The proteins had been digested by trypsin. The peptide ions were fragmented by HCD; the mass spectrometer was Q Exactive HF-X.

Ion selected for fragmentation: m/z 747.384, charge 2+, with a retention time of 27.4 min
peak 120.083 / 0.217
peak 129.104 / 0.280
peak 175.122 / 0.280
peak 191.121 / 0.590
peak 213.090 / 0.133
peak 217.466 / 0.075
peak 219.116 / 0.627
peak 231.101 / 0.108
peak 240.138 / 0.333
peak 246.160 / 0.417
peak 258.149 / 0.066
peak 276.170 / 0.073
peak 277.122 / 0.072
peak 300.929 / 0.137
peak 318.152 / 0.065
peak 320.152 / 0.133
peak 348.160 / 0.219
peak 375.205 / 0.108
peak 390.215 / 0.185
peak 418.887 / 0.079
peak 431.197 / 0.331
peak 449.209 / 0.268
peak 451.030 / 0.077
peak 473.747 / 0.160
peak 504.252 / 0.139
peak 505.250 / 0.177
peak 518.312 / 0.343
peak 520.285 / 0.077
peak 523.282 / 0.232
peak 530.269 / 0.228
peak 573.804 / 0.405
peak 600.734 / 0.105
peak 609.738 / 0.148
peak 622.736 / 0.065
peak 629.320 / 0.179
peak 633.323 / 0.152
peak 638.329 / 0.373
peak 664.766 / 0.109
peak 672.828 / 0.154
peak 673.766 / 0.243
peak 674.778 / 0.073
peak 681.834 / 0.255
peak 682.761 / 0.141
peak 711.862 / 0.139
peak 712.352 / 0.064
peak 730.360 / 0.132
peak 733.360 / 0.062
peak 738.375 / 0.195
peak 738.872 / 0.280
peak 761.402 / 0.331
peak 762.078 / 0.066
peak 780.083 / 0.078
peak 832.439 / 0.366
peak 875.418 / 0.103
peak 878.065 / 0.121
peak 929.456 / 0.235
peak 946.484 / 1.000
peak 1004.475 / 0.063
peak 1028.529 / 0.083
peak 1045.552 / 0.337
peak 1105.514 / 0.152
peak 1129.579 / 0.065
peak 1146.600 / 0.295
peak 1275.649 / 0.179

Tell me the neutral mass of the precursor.
1492.753 Da; that is (m/z − 1.00728) times 2.

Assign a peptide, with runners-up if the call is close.
* AFETVNAQDKNTR: 0.99

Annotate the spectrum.
946.484 -> y8, 219.116 -> b2, 191.121 -> a2, 573.804 -> y10^2, 638.329 -> y11^2, 832.439 -> y7, 518.312 -> y4, 1045.552 -> y9, 761.402 -> y6, 431.197 -> b4-18, 1146.600 -> y10, 738.872 -> parent-17^2, 175.122 -> y1, 449.209 -> b4, 929.456 -> y8-17, 523.282 -> y9^2, 530.269 -> b5-18, 348.160 -> b3, 120.083 -> F immonium, 738.375 -> parent-18^2, 390.215 -> y3, 1275.649 -> y11, 629.320 -> y11-18^2, 473.747 -> y8^2, 711.862 -> y12^2, 213.090 -> internal ET-18, 231.101 -> internal ET, 1028.529 -> y9-17, 276.170 -> y2, 277.122 -> internal FE, 1129.579 -> y10-17, 733.360 -> b7

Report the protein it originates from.
Glycosyl transferase family 1 domain-containing protein (CNY62_04685, A0A1D2LXV5, Brochothrix thermosphacta), residues 741 to 753.

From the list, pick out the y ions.
y1, y2, y3, y4, y6, y7, y8, y9, y10, y11 and y12.

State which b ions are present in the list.
b2, b3, b4 and b7.